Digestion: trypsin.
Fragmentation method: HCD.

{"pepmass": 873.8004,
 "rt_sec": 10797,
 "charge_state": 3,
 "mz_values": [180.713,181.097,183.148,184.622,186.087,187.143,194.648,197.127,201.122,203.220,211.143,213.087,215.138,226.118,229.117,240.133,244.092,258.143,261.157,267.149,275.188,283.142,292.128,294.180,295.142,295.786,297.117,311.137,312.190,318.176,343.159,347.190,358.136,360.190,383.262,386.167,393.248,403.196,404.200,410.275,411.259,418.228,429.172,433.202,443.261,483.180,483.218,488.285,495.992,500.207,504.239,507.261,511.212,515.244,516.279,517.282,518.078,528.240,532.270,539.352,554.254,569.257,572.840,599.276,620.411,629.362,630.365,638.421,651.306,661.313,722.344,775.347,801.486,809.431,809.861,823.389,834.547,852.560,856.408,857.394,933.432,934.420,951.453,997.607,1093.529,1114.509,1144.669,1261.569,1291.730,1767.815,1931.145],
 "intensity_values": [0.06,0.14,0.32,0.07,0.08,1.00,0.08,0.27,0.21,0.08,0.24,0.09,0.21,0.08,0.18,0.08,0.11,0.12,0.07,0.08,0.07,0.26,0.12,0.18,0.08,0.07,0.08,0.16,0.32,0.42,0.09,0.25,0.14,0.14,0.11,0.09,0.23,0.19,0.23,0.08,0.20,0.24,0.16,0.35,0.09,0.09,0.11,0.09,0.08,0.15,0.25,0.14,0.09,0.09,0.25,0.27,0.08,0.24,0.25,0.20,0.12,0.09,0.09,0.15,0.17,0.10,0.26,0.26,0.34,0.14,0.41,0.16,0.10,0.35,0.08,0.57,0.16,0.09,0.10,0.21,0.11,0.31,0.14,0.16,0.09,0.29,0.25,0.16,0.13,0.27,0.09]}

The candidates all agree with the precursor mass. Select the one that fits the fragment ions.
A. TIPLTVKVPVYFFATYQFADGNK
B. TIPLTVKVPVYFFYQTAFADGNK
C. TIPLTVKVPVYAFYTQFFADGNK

Option B: TIPLTVKVPVYFFYQTAFADGNK. Number of matched b and y ions: 11 for A, 14 for B and 9 for C.

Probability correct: 0.99
Ions assigned:
- y2, 261.157
- y3, 318.176
- y4, 433.202
- y5, 504.239
- y6, 651.306
- y7, 722.344
- y8, 823.389
- y9, 951.453
- y10, 1114.509
- y11, 1261.569
- y15, 1767.815
- b2, 215.138
- b3, 312.190
- b8, 852.560
- y8-H2O^2+, 403.196
- y9-H2O, 933.432
- y9-NH3, 934.420
- b2-H2O, 197.127
- b3-H2O, 294.180
- b8-H2O, 834.547
- a2, 187.143
- internal ADG, 244.092
- internal ADGN, 358.136
- internal PVY, 360.190
- internal PLTV, 411.259
- internal PVYF, 507.261
- internal PLTVK, 539.352
- internal PLTVKV, 638.421